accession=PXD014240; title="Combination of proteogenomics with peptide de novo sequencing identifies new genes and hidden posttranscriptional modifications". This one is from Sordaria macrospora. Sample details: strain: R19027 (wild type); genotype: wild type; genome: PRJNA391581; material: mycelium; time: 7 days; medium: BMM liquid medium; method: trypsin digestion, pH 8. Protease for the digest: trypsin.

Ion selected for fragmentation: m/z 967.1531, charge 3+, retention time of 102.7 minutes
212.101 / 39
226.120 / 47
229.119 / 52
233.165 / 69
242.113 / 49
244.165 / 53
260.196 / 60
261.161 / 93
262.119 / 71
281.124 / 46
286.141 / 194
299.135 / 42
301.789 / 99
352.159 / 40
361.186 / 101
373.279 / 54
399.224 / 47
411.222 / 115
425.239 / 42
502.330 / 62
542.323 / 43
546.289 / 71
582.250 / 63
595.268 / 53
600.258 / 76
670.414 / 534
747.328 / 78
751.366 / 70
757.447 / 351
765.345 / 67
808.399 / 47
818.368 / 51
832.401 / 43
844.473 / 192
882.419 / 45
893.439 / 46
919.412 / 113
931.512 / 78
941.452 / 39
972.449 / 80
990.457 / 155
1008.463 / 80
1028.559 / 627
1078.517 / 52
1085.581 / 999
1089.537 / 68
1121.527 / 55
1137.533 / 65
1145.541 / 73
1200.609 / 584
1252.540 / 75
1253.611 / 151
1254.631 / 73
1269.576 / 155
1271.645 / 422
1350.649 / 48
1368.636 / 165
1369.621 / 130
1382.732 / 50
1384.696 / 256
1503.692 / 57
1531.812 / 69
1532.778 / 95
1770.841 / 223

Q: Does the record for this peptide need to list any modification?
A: Negative.

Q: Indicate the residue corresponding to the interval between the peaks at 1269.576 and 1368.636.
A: The residue mass of valine (V) is 99.068, which matches the gap of 99.060.

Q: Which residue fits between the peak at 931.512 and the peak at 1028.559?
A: The residue matching the gap of 97.047 is proline (P), residue mass 97.053.

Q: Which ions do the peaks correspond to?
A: 212.101 = b(3)-H2O | 233.165 = internal FI-CO | 242.113 = internal GPS | 260.196 = y(2) | 261.161 = internal FI | 262.119 = internal FN | 299.135 = b(4)-H2O | 361.186 = internal FNV | 373.279 = y(3) | 411.222 = internal PAEL | 502.330 = y(4) | 600.258 = b(7)-H2O | 670.414 = y(6) | 747.328 = b(8)-H2O | 757.447 = y(7) | 765.345 = b(8) | 818.368 = b(9)-H2O | 844.473 = y(8) | 919.412 = b(10)-H2O | 931.512 = y(9) | 990.457 = b(11)-H2O | 1008.463 = b(11) | 1028.559 = y(10) | 1085.581 = y(11) | 1137.533 = b(12)-H2O | 1200.609 = y(12) | 1252.540 = b(13)-NH3 | 1254.631 = y(13)-NH3 | 1269.576 = b(13) | 1271.645 = y(13) | 1350.649 = b(14)-H2O | 1368.636 = b(14) | 1531.812 = y(15)

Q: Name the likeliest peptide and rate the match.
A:
1. ASASATEFATAFNVFIADGPSSSPAELIK 99%

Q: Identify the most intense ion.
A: Assignment for m/z 1085.581: y(11), i.e. the last 11 residues (GPSSSPAELIK), charge 1+.

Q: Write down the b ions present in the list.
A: b8, b11, b13 and b14.

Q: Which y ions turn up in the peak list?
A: y2, y3, y4, y6, y7, y8, y9, y10, y11, y12, y13 and y15.